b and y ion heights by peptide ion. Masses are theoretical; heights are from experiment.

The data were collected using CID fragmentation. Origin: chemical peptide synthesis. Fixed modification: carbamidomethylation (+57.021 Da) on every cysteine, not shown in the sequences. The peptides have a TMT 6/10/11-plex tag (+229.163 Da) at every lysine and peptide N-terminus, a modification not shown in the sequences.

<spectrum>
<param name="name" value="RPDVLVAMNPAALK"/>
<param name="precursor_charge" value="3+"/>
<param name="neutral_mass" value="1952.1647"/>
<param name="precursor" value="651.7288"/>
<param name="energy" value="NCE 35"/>
<data>
<pt mz="299.6791" h="6.00" label="b3²⁺"/>
<pt mz="349.2133" h="1.00" label="b4²⁺"/>
<pt mz="364.7470" h="11.00" label="y5²⁺"/>
<pt mz="376.2757" h="25.00" label="y1"/>
<pt mz="386.2713" h="1.00" label="b1"/>
<pt mz="405.7554" h="4.00" label="b5²⁺"/>
<pt mz="421.7685" h="2.00" label="y6²⁺"/>
<pt mz="455.2896" h="5.00" label="b6²⁺"/>
<pt mz="487.2887" h="2.00" label="y7²⁺"/>
<pt mz="489.3598" h="22.00" label="y2"/>
<pt mz="490.8082" h="20.00" label="b7²⁺"/>
<pt mz="522.8073" h="2.00" label="y8²⁺"/>
<pt mz="556.3284" h="17.00" label="b8²⁺"/>
<pt mz="560.3969" h="27.00" label="y3"/>
<pt mz="572.3415" h="2.00" label="y9²⁺"/>
<pt mz="598.3510" h="4.00" label="b3"/>
<pt mz="613.3499" h="100.00" label="b9²⁺"/>
<pt mz="628.8835" h="6.00" label="y10²⁺"/>
<pt mz="631.4340" h="22.00" label="y4"/>
<pt mz="661.8762" h="12.00" label="b10²⁺"/>
<pt mz="678.4177" h="1.00" label="y11²⁺"/>
<pt mz="697.4194" h="18.01" label="b4"/>
<pt mz="728.4868" h="50.98" label="y5"/>
<pt mz="732.9133" h="37.99" label="b12²⁺"/>
<pt mz="784.4576" h="1.00" label="y13²⁺"/>
<pt mz="789.4554" h="16.00" label="b13²⁺"/>
<pt mz="810.5035" h="2.00" label="b5"/>
<pt mz="842.5297" h="10.00" label="y6"/>
<pt mz="909.5719" h="4.00" label="b6"/>
<pt mz="973.5702" h="4.00" label="y7"/>
<pt mz="980.6090" h="5.00" label="b7"/>
<pt mz="1044.6073" h="2.00" label="y8"/>
<pt mz="1111.6495" h="6.00" label="b8"/>
<pt mz="1143.6758" h="1.00" label="y9"/>
<pt mz="1225.6925" h="9.00" label="b9"/>
</data>
</spectrum>

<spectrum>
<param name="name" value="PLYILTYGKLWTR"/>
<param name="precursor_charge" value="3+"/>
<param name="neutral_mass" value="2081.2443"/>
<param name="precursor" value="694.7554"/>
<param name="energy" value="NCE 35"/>
<data>
<pt mz="231.6266" h="2.56" label="y3²⁺"/>
<pt mz="276.1666" h="5.13" label="y2"/>
<pt mz="288.1686" h="7.69" label="y4²⁺"/>
<pt mz="440.3070" h="28.20" label="b2"/>
<pt mz="462.2459" h="15.38" label="y3"/>
<pt mz="466.7976" h="2.56" label="y5²⁺"/>
<pt mz="495.3083" h="17.94" label="y6²⁺"/>
<pt mz="575.3300" h="20.51" label="y4"/>
<pt mz="576.8400" h="33.33" label="y7²⁺"/>
<pt mz="603.3704" h="69.24" label="b3"/>
<pt mz="627.3638" h="33.33" label="y8²⁺"/>
<pt mz="683.9059" h="28.20" label="y9²⁺"/>
<pt mz="716.4544" h="48.71" label="b4"/>
<pt mz="740.4479" h="25.63" label="y10²⁺"/>
<pt mz="754.4681" h="38.45" label="b9²⁺"/>
<pt mz="811.0101" h="64.11" label="b10²⁺"/>
<pt mz="821.9796" h="61.52" label="y11²⁺"/>
<pt mz="829.5385" h="33.33" label="b5"/>
<pt mz="878.5216" h="33.33" label="y12²⁺"/>
<pt mz="904.0497" h="33.33" label="b11²⁺"/>
<pt mz="930.5862" h="23.07" label="b6"/>
<pt mz="932.5879" h="28.20" label="y5"/>
<pt mz="954.5736" h="100.00" label="b12²⁺"/>
<pt mz="989.6094" h="20.51" label="y6"/>
<pt mz="1093.6495" h="2.56" label="b7"/>
<pt mz="1150.6710" h="2.56" label="b8"/>
<pt mz="1152.6727" h="10.25" label="y7"/>
<pt mz="1253.7203" h="15.38" label="y8"/>
<pt mz="1366.8044" h="12.82" label="y9"/>
<pt mz="1479.8885" h="2.56" label="y10"/>
</data>
</spectrum>

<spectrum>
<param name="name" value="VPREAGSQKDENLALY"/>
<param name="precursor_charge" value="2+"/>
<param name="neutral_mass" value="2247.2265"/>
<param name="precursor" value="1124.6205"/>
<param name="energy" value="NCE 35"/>
<data>
<pt mz="329.2386" h="2.00" label="b1"/>
<pt mz="582.3925" h="1.00" label="b3"/>
<pt mz="661.8613" h="1.00" label="y9²⁺"/>
<pt mz="706.4247" h="3.00" label="b9²⁺"/>
<pt mz="711.4351" h="4.00" label="b4"/>
<pt mz="763.9382" h="100.00" label="b10²⁺"/>
<pt mz="782.4722" h="2.00" label="b5"/>
<pt mz="828.4595" h="10.00" label="b11²⁺"/>
<pt mz="837.3989" h="2.00" label="y7"/>
<pt mz="839.4937" h="2.00" label="b6"/>
<pt mz="885.4810" h="21.00" label="b12²⁺"/>
<pt mz="911.9785" h="2.00" label="y14²⁺"/>
<pt mz="926.5257" h="3.00" label="b7"/>
<pt mz="942.0230" h="40.99" label="b13²⁺"/>
<pt mz="960.5048" h="13.00" label="y15²⁺"/>
<pt mz="977.5416" h="87.99" label="b14²⁺"/>
<pt mz="1034.0836" h="71.00" label="b15²⁺"/>
<pt mz="1054.5842" h="2.00" label="b8"/>
<pt mz="1194.6567" h="2.00" label="y8"/>
<pt mz="1409.7474" h="1.00" label="y10"/>
<pt mz="1411.8422" h="1.00" label="b9"/>
<pt mz="1466.7688" h="1.00" label="y11"/>
<pt mz="1526.8691" h="5.00" label="b10"/>
<pt mz="1537.8059" h="3.00" label="y12"/>
<pt mz="1666.8485" h="1.00" label="y13"/>
<pt mz="1769.9546" h="1.00" label="b12"/>
<pt mz="1920.0024" h="5.00" label="y15"/>
</data>
</spectrum>

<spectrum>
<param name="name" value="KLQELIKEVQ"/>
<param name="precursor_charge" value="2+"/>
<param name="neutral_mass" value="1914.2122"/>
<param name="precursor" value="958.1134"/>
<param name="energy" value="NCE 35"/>
<data>
<pt mz="479.8104" h="2.00" label="y6²⁺"/>
<pt mz="535.8524" h="1.00" label="b5²⁺"/>
<pt mz="587.4281" h="12.00" label="b1"/>
<pt mz="700.5121" h="4.00" label="b2"/>
<pt mz="732.4453" h="10.00" label="y4"/>
<pt mz="771.0233" h="33.01" label="b7²⁺"/>
<pt mz="828.5707" h="10.00" label="b3"/>
<pt mz="835.5446" h="100.00" label="b8²⁺"/>
<pt mz="845.5294" h="6.00" label="y5"/>
<pt mz="885.0788" h="77.00" label="b9²⁺"/>
<pt mz="1070.6974" h="9.00" label="b5"/>
<pt mz="1087.6560" h="3.00" label="y7"/>
<pt mz="1183.7815" h="11.00" label="b6"/>
<pt mz="1215.7146" h="4.00" label="y8"/>
<pt mz="1328.7987" h="8.00" label="y9"/>
</data>
</spectrum>

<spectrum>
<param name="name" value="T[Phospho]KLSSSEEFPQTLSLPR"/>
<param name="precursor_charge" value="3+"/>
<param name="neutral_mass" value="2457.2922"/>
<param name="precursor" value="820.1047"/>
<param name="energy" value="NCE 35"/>
<data>
<pt mz="272.1717" h="7.00" label="y2"/>
<pt mz="384.7247" h="6.00" label="b2²⁺"/>
<pt mz="385.2558" h="4.00" label="y3"/>
<pt mz="407.7427" h="1.00" label="y7²⁺"/>
<pt mz="411.1842" h="9.00" label="b1"/>
<pt mz="441.2667" h="14.00" label="b3²⁺"/>
<pt mz="456.2691" h="12.00" label="y8²⁺"/>
<pt mz="472.2878" h="20.00" label="y4"/>
<pt mz="484.7827" h="4.00" label="b4²⁺"/>
<pt mz="528.2988" h="3.00" label="b5²⁺"/>
<pt mz="529.8033" h="7.00" label="y9²⁺"/>
<pt mz="571.8148" h="6.00" label="b6²⁺"/>
<pt mz="585.3719" h="18.01" label="y5"/>
<pt mz="594.3246" h="3.00" label="y10²⁺"/>
<pt mz="636.3361" h="15.00" label="b7²⁺"/>
<pt mz="686.4196" h="18.99" label="y6"/>
<pt mz="700.8574" h="35.01" label="b8²⁺"/>
<pt mz="702.3619" h="9.00" label="y12²⁺"/>
<pt mz="745.8779" h="11.00" label="y13²⁺"/>
<pt mz="768.4421" h="7.00" label="b2"/>
<pt mz="774.3915" h="70.02" label="b9²⁺"/>
<pt mz="789.3939" h="66.02" label="y14²⁺"/>
<pt mz="814.4781" h="1.00" label="y7"/>
<pt mz="822.9180" h="2.00" label="b10²⁺"/>
<pt mz="845.9360" h="9.00" label="y15²⁺"/>
<pt mz="881.5262" h="3.00" label="b3"/>
<pt mz="886.9473" h="8.00" label="b11²⁺"/>
<pt mz="911.5309" h="100.00" label="y8"/>
<pt mz="937.4711" h="3.00" label="b12²⁺"/>
<pt mz="968.5582" h="3.00" label="b4"/>
<pt mz="994.0131" h="5.00" label="b13²⁺"/>
<pt mz="1024.5649" h="37.01" label="y16²⁺"/>
<pt mz="1037.5292" h="3.00" label="b14²⁺"/>
<pt mz="1055.5902" h="2.00" label="b5"/>
<pt mz="1058.5994" h="29.00" label="y9"/>
<pt mz="1094.0712" h="31.01" label="b15²⁺"/>
<pt mz="1142.6223" h="12.00" label="b6"/>
<pt mz="1187.6418" h="15.00" label="y10"/>
<pt mz="1316.6844" h="7.00" label="y11"/>
<pt mz="1400.7074" h="2.00" label="b8"/>
<pt mz="1403.7166" h="4.00" label="y12"/>
<pt mz="1490.7485" h="7.00" label="y13"/>
<pt mz="1547.7759" h="6.00" label="b9"/>
<pt mz="1577.7805" h="7.00" label="y14"/>
<pt mz="1690.8646" h="2.00" label="y15"/>
</data>
</spectrum>

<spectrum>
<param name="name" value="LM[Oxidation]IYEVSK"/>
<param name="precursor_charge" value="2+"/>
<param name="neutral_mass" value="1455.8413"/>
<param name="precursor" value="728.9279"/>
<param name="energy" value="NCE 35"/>
<data>
<pt mz="343.2543" h="41.99" label="b1"/>
<pt mz="376.2757" h="42.99" label="y1"/>
<pt mz="427.7447" h="5.00" label="y5²⁺"/>
<pt mz="463.3078" h="87.99" label="y2"/>
<pt mz="484.2867" h="1.00" label="y6²⁺"/>
<pt mz="490.2897" h="36.01" label="b2"/>
<pt mz="557.8044" h="1.00" label="y7²⁺"/>
<pt mz="562.3762" h="100.00" label="y3"/>
<pt mz="603.3737" h="27.00" label="b3"/>
<pt mz="691.4188" h="45.00" label="y4"/>
<pt mz="766.4371" h="34.01" label="b4"/>
<pt mz="854.4821" h="72.02" label="y5"/>
<pt mz="895.4797" h="54.98" label="b5"/>
<pt mz="967.5662" h="58.01" label="y6"/>
<pt mz="994.5481" h="37.99" label="b6"/>
<pt mz="1081.5801" h="18.01" label="b7"/>
<pt mz="1114.6016" h="28.00" label="y7"/>
</data>
</spectrum>

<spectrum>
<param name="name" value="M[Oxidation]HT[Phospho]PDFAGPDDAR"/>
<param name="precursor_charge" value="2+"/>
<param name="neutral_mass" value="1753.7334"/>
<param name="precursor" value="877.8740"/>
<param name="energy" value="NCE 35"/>
<data>
<pt mz="246.1561" h="2.00" label="y2"/>
<pt mz="361.1830" h="8.00" label="y3"/>
<pt mz="377.2056" h="8.00" label="b1"/>
<pt mz="514.2645" h="4.00" label="b2"/>
<pt mz="563.2355" h="1.00" label="b7²⁺"/>
<pt mz="573.2627" h="2.00" label="y5"/>
<pt mz="630.2842" h="10.00" label="y6"/>
<pt mz="640.2726" h="4.00" label="b9²⁺"/>
<pt mz="689.7748" h="6.00" label="y12²⁺"/>
<pt mz="695.2785" h="3.00" label="b3"/>
<pt mz="697.7861" h="4.00" label="b10²⁺"/>
<pt mz="701.3213" h="9.00" label="y7"/>
<pt mz="755.2996" h="3.00" label="b11²⁺"/>
<pt mz="790.8181" h="8.00" label="b12²⁺"/>
<pt mz="792.3313" h="7.00" label="b4"/>
<pt mz="848.3897" h="52.98" label="y8"/>
<pt mz="907.3582" h="23.00" label="b5"/>
<pt mz="963.4166" h="1.00" label="y9"/>
<pt mz="1054.4266" h="5.00" label="b6"/>
<pt mz="1060.4694" h="100.00" label="y10"/>
<pt mz="1125.4637" h="5.00" label="b7"/>
<pt mz="1182.4852" h="1.00" label="b8"/>
<pt mz="1241.4834" h="2.00" label="y11"/>
<pt mz="1279.5380" h="1.00" label="b9"/>
<pt mz="1378.5424" h="4.00" label="y12"/>
<pt mz="1394.5649" h="9.00" label="b10"/>
<pt mz="1509.5919" h="10.00" label="b11"/>
<pt mz="1580.6290" h="1.00" label="b12"/>
</data>
</spectrum>

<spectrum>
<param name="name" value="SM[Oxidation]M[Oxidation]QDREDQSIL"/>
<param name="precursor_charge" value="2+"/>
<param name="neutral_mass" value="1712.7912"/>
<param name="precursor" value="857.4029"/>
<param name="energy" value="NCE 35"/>
<data>
<pt mz="627.7682" h="100.00" label="b8²⁺"/>
<pt mz="735.3135" h="28.56" label="b10²⁺"/>
<pt mz="791.8556" h="57.13" label="b11²⁺"/>
<pt mz="860.4472" h="28.56" label="y7"/>
</data>
</spectrum>

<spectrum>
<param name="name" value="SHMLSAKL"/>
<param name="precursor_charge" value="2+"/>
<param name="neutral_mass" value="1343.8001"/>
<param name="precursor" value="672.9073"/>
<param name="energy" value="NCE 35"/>
<data>
<pt mz="317.2022" h="17.00" label="b1"/>
<pt mz="380.7601" h="1.00" label="y5²⁺"/>
<pt mz="393.2125" h="2.00" label="b5²⁺"/>
<pt mz="454.2611" h="29.00" label="b2"/>
<pt mz="489.3598" h="18.01" label="y2"/>
<pt mz="514.8098" h="12.00" label="y7²⁺"/>
<pt mz="560.3969" h="28.00" label="y3"/>
<pt mz="585.3016" h="52.00" label="b3"/>
<pt mz="607.3600" h="100.00" label="b7²⁺"/>
<pt mz="647.4290" h="54.00" label="y4"/>
<pt mz="698.3857" h="26.00" label="b4"/>
<pt mz="760.5130" h="58.01" label="y5"/>
<pt mz="785.4177" h="12.00" label="b5"/>
<pt mz="856.4548" h="10.00" label="b6"/>
<pt mz="891.5535" h="38.99" label="y6"/>
<pt mz="1028.6124" h="29.00" label="y7"/>
</data>
</spectrum>

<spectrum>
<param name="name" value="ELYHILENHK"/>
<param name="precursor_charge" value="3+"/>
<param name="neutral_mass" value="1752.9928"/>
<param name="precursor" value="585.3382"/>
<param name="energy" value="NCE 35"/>
<data>
<pt mz="188.6415" h="4.00" label="y1²⁺"/>
<pt mz="257.1710" h="9.00" label="y2²⁺"/>
<pt mz="314.1924" h="14.00" label="y3²⁺"/>
<pt mz="359.2128" h="6.00" label="b1"/>
<pt mz="376.2757" h="74.02" label="y1"/>
<pt mz="378.7137" h="6.00" label="y4²⁺"/>
<pt mz="386.7132" h="100.00" label="b4²⁺"/>
<pt mz="435.2558" h="37.99" label="y5²⁺"/>
<pt mz="443.2552" h="54.00" label="b5²⁺"/>
<pt mz="472.2969" h="11.00" label="b2"/>
<pt mz="491.7978" h="24.00" label="y6²⁺"/>
<pt mz="499.7972" h="28.00" label="b6²⁺"/>
<pt mz="513.3347" h="56.01" label="y2"/>
<pt mz="560.3273" h="24.00" label="y7²⁺"/>
<pt mz="564.3185" h="79.98" label="b7²⁺"/>
<pt mz="621.3400" h="42.99" label="b8²⁺"/>
<pt mz="627.3776" h="33.01" label="y3"/>
<pt mz="635.3602" h="41.99" label="b3"/>
<pt mz="641.8589" h="20.00" label="y8²⁺"/>
<pt mz="689.8694" h="33.01" label="b9²⁺"/>
<pt mz="698.4009" h="16.00" label="y9²⁺"/>
<pt mz="756.4202" h="32.01" label="y4"/>
<pt mz="772.4191" h="40.99" label="b4"/>
<pt mz="869.5042" h="20.00" label="y5"/>
<pt mz="885.5032" h="15.00" label="b5"/>
<pt mz="982.5883" h="6.00" label="y6"/>
<pt mz="998.5872" h="8.00" label="b6"/>
<pt mz="1119.6472" h="1.00" label="y7"/>
<pt mz="1127.6299" h="3.00" label="b7"/>
<pt mz="1241.6727" h="5.00" label="b8"/>
</data>
</spectrum>

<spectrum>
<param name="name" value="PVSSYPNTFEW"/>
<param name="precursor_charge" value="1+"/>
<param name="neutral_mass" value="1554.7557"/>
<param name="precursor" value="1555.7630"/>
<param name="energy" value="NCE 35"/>
<data>
<pt mz="513.3234" h="17.00" label="b3"/>
<pt mz="582.2559" h="25.00" label="y4"/>
<pt mz="600.3555" h="43.99" label="b4"/>
<pt mz="763.4188" h="100.00" label="b5"/>
<pt mz="793.3515" h="14.00" label="y6"/>
<pt mz="860.4716" h="3.00" label="b6"/>
<pt mz="956.4149" h="6.00" label="y7"/>
<pt mz="974.5145" h="16.00" label="b7"/>
<pt mz="1043.4469" h="2.00" label="y8"/>
<pt mz="1075.5621" h="17.00" label="b8"/>
<pt mz="1130.4789" h="1.00" label="y9"/>
<pt mz="1222.6306" h="20.00" label="b9"/>
<pt mz="1351.6731" h="45.00" label="b10"/>
</data>
</spectrum>

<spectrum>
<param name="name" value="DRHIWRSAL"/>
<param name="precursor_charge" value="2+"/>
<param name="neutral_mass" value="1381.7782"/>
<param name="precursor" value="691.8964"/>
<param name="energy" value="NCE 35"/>
<data>
<pt mz="345.1971" h="16.00" label="b1"/>
<pt mz="441.7509" h="2.00" label="y7²⁺"/>
<pt mz="446.2722" h="3.00" label="y4"/>
<pt mz="469.2639" h="2.00" label="b5²⁺"/>
<pt mz="501.2982" h="9.00" label="b2"/>
<pt mz="519.8014" h="100.00" label="y8²⁺"/>
<pt mz="547.3145" h="13.00" label="b6²⁺"/>
<pt mz="590.8305" h="4.00" label="b7²⁺"/>
<pt mz="626.3491" h="58.98" label="b8²⁺"/>
<pt mz="632.3515" h="6.00" label="y5"/>
<pt mz="638.3572" h="3.00" label="b3"/>
<pt mz="745.4355" h="5.00" label="y6"/>
<pt mz="751.4412" h="3.00" label="b4"/>
<pt mz="882.4944" h="23.00" label="y7"/>
<pt mz="937.5206" h="2.00" label="b5"/>
<pt mz="1038.5956" h="11.00" label="y8"/>
</data>
</spectrum>

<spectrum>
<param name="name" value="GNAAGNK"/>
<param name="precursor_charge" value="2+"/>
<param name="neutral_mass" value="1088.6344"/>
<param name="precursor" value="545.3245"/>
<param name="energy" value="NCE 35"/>
<data>
<pt mz="287.1917" h="18.99" label="b1"/>
<pt mz="345.2108" h="4.00" label="y5²⁺"/>
<pt mz="376.2757" h="50.00" label="y1"/>
<pt mz="401.2346" h="52.98" label="b2"/>
<pt mz="402.2323" h="12.00" label="y6²⁺"/>
<pt mz="472.2717" h="100.00" label="b3"/>
<pt mz="490.3187" h="18.01" label="y2"/>
<pt mz="547.3401" h="2.00" label="y3"/>
<pt mz="600.3303" h="18.99" label="b5"/>
<pt mz="618.3773" h="81.98" label="y4"/>
<pt mz="689.4144" h="41.99" label="y5"/>
<pt mz="714.3732" h="39.99" label="b6"/>
<pt mz="803.4573" h="33.01" label="y6"/>
</data>
</spectrum>

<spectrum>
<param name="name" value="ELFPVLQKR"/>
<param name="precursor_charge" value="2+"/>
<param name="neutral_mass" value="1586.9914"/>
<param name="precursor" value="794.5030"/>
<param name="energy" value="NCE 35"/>
<data>
<pt mz="359.2128" h="32.01" label="b1"/>
<pt mz="472.2969" h="48.00" label="b2"/>
<pt mz="485.3240" h="8.00" label="y6²⁺"/>
<pt mz="532.3768" h="5.00" label="y2"/>
<pt mz="558.8582" h="7.00" label="y7²⁺"/>
<pt mz="615.4002" h="21.00" label="y8²⁺"/>
<pt mz="619.3653" h="60.01" label="b3"/>
<pt mz="660.4354" h="8.00" label="y3"/>
<pt mz="707.4471" h="15.00" label="b8²⁺"/>
<pt mz="716.4180" h="64.99" label="b4"/>
<pt mz="773.5195" h="18.01" label="y4"/>
<pt mz="815.4865" h="8.00" label="b5"/>
<pt mz="872.5879" h="5.00" label="y5"/>
<pt mz="928.5705" h="7.00" label="b6"/>
<pt mz="969.6407" h="100.00" label="y6"/>
<pt mz="1056.6292" h="7.00" label="b7"/>
<pt mz="1116.7091" h="31.01" label="y7"/>
<pt mz="1229.7931" h="22.00" label="y8"/>
<pt mz="1413.8870" h="8.00" label="b8"/>
</data>
</spectrum>